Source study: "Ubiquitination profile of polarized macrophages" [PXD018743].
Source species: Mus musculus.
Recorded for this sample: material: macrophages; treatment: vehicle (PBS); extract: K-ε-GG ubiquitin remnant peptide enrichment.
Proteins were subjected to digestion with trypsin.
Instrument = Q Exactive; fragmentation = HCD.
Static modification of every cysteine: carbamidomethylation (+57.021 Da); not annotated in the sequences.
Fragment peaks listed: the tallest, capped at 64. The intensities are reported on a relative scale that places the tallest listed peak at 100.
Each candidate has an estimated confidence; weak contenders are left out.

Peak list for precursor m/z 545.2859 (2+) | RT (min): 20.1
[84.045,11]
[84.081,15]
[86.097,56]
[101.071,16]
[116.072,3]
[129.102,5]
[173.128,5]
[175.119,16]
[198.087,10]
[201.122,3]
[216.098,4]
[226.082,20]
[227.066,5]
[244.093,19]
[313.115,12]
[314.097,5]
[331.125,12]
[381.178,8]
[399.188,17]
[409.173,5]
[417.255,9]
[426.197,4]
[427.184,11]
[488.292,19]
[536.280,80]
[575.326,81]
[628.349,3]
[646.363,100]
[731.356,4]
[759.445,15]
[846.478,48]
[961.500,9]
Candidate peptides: {"QDSLASAK[GG]R": 0.99}
Molecular formula: C43H76N16O17
Calculated mass: 1088.5574 Da
Precursor mass error: -0.2 ppm
Cleavages seen: 8 of 8
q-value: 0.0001
From protein: Sorting nexin-33 (Snx33, Q4VAA7)
Residues: 167-175
Observed mass: 1088.557 Da
Labelled peaks:
175.119	y1+
417.255	y2+
488.292	y3+
575.326	y4+
646.363	y5+
759.445	y6+
846.478	y7+
961.500	y8+
244.093	b2+
331.125	b3+
628.349	y5-H2O+
226.082	b2-H2O+
227.066	b2-NH3+
313.115	b3-H2O+
314.097	b3-NH3+
426.197	b4-H2O+
427.184	b4-NH3+
101.071	a1+
216.098	a2+
536.280	p-H2O++
173.128	int(SL-CO)
201.122	int(SL)
84.045	imm Q-NH3
86.097	imm L/I